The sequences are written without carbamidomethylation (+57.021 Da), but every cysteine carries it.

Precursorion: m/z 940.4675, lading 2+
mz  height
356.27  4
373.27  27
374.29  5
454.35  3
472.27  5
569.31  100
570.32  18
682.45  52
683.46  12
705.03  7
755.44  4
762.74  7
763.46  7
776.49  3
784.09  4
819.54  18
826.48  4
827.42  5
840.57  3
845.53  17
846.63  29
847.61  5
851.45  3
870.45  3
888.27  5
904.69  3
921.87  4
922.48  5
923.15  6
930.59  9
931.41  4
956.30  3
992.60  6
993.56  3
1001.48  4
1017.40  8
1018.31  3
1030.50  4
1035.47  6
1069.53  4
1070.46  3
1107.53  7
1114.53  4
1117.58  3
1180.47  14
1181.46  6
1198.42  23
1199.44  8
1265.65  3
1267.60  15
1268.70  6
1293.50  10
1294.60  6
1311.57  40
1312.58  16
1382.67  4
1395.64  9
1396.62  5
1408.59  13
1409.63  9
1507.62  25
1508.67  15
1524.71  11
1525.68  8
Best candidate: ELLEQCDFYLPVPTR
P(correct): 0.99
PTMs: only the fixed ones; Molecular formula: C85H130N20O26S; Explained intensity: 76%; Cleavages seen: 11 of 14; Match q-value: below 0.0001; Order not fixed by the main ion series: E1-L2, P13-R15
Peak assignments: b3 (356.27), y3 (373.27), y3 isotope (374.29), y4-H2O (454.35), y4 (472.27), y5 (569.31), y5 isotope (570.32), y6 (682.45), y6 isotope (683.46), b6-H2O (755.44), y12++ (762.74), y13++ (819.54), y7-H2O (827.42), y7 (845.53), b7-H2O (870.45), b7 (888.27), y8 (992.60), y8 isotope (993.56), b8-H2O (1017.40), b8 (1035.47), y9 (1107.53), b9-H2O (1180.47), b9 (1198.42), b9 isotope (1199.44), y10 (1267.60), y10 isotope (1268.70), b10-H2O (1293.50), b10 (1311.57), b10 isotope (1312.58), y11 (1395.64), y11 isotope (1396.62), b11 (1408.59), b11 isotope (1409.63), b12 or y12-NH3 (1507.62), y12 (1524.71), y12 isotope (1525.68)

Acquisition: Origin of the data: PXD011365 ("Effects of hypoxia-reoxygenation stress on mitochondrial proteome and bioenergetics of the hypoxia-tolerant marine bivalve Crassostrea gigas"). The sample material stems from Magallana gigas. The sample: material: gill mitochondria; extract: phosphoprotein-enriched mitochondrial proteins. Peptides were generated by digestion with trypsin. Low-resolution MS/MS; allow 0.5 m/z on fragment masses.